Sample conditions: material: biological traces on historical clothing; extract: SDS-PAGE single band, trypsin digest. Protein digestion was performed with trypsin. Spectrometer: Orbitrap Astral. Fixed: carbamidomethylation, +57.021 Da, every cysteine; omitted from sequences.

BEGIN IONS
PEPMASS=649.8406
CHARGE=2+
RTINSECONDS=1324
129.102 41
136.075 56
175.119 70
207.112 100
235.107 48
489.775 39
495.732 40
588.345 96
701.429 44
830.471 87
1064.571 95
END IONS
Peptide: AYSFELGKVER (prob. 99%)
Modifications: none; Chemical formula: C59H91N15O18; Precursor error: -0.0 ppm; Share of listed intensity explained: 83%; Backbone bonds with an ion: 5 of 10; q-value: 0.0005; Neutral mass: 1297.667 Da; Order taken from the database: A1-Y2, S3-F4, G7-E10
Annotation: a(2)+ = 207.11, y(5)+ = 588.35, y(9)+ = 1064.57, y(7)+ = 830.47, y(1)+ = 175.12, Y immonium = 136.08, b(2)+ = 235.11, y(6)+ = 701.43